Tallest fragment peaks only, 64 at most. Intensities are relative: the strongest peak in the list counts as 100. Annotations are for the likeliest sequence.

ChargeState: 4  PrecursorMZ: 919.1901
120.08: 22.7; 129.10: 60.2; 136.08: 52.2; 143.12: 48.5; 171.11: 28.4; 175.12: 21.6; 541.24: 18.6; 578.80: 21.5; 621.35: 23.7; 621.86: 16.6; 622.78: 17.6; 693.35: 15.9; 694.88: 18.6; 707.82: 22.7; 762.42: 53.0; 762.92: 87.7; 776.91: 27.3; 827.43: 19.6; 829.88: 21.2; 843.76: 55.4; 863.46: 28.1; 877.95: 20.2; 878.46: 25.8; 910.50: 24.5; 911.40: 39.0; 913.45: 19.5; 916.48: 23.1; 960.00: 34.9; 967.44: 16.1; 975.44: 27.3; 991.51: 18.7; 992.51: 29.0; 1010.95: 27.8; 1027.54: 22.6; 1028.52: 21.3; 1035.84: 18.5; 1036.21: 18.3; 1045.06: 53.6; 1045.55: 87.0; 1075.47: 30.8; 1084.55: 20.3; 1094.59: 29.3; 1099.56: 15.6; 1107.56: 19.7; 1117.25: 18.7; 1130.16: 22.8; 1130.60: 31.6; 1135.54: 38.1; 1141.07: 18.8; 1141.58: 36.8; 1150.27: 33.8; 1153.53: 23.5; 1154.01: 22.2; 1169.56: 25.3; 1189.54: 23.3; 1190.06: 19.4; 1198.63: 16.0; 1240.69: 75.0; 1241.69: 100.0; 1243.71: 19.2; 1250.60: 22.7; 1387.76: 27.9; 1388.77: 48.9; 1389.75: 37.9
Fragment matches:
175.12	y1 +R
1169.56	y9
829.88	y14++
911.40	y15++ +Y
975.44	y16++ +Q
1010.95	y17++ +A
1075.47	y18++ +E
1153.53	y20++ +GV
1135.54	y29+++
171.11	b2 +LG
762.92	b14++
827.43	b15++ +E
143.12	a2
120.08	F immonium
136.08	Y immonium
Assignment: LGVPEQERQFLAGVEAQYDSESAYSNMKEELR [fairly confident]
Modified residues: none; Molecular formula: C158H245N43O56S; Calculated monoisotopic mass: 3672.7366 Da; Error: -1.4 ppm; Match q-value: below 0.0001; From protein: FeS assembly protein SufB (Amuc_0488, B2UNV6); Position in protein: 119-150; Observed mass: 3672.731 Da; Stretches of unproven order: L1-G2, P4-A12, G13-V14, D19-A23, Y24-L31

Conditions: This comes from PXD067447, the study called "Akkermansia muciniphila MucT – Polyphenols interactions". Species of origin: Akkermansia muciniphila ATCC BAA-835. Sample details: strain: MucT (ATCC BAA-835); material: cells; medium: basal medium; treatment: vehicle control; time: 21 h. The proteins had been digested by trypsin. Spectra from Orbitrap Exploris 480, fragmentation method HCD.